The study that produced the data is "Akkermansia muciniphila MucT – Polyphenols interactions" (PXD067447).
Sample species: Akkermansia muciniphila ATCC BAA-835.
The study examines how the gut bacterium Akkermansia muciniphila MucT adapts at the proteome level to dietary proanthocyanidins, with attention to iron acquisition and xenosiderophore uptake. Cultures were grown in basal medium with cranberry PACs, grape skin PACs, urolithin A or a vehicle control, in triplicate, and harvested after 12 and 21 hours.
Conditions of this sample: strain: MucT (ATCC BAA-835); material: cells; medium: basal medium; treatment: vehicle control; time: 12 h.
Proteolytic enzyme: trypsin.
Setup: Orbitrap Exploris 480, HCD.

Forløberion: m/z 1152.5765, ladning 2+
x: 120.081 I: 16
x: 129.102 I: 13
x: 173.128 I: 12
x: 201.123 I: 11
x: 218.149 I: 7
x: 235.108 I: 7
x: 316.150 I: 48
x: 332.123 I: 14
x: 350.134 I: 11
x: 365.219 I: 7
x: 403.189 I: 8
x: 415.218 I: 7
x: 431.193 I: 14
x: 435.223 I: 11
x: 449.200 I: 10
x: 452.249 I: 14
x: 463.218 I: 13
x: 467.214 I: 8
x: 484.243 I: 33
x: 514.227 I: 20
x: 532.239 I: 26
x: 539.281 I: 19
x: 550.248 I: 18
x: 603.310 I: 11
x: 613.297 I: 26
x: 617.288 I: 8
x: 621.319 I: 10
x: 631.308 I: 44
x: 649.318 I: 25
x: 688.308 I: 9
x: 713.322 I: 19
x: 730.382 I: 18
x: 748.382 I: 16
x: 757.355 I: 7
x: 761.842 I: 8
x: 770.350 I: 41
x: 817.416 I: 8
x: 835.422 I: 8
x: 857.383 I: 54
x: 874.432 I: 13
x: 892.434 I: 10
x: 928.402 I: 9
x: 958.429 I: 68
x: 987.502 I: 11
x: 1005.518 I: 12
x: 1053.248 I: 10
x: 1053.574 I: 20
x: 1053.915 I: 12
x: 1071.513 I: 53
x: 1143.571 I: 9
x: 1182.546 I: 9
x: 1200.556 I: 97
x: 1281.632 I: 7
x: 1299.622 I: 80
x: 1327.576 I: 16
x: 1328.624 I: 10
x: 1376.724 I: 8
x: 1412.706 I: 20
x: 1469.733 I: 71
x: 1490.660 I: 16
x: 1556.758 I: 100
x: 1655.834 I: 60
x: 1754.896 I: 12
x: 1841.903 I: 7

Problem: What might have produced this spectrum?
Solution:
1) SLDFSVVSGLVELTSGC[+71.0371]SSFAK (90%)

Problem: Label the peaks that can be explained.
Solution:
1556.76 → y15
1200.56 → y11
1299.62 → y12
1469.73 → y14
958.43 → y9
1655.83 → y16
857.38 → y8
1071.51 → y10
316.15 → b3
631.31 → b6-18
770.35 → y7
532.24 → b5-18
649.32 → b6
1412.71 → y13
539.28 → y5
713.32 → y6
730.38 → b7-18
550.25 → b5
120.08 → imm F
748.38 → b7
452.25 → y4
332.12 → internal DFS-18
463.22 → b4
129.10 → y1-18
874.43 → b9-18
1005.52 → b10
173.13 → a2
1754.90 → y17
201.12 → b2
987.50 → b10-18
435.22 → y4-17
350.13 → internal DFS
892.43 → b9
621.32 → a6
449.20 → internal DFSV
1143.57 → precursor-18^2+
1182.55 → y11-18
817.42 → b8-18
835.42 → b8
235.11 → internal FS
365.22 → y3
218.15 → y2

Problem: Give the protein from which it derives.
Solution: Adenylosuccinate lyase (Amuc_1941, B2UNN8), residues 235 to 256.

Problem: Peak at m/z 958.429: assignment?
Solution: The ion y9 gives the peak at m/z 958.429; it corresponds to the last 9 residues (TSGCSSFAK), charge 1+.

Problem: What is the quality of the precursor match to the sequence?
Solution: Error +1.3 ppm vs. calculated m/z 1152.5750.

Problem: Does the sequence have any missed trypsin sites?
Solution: No site was missed.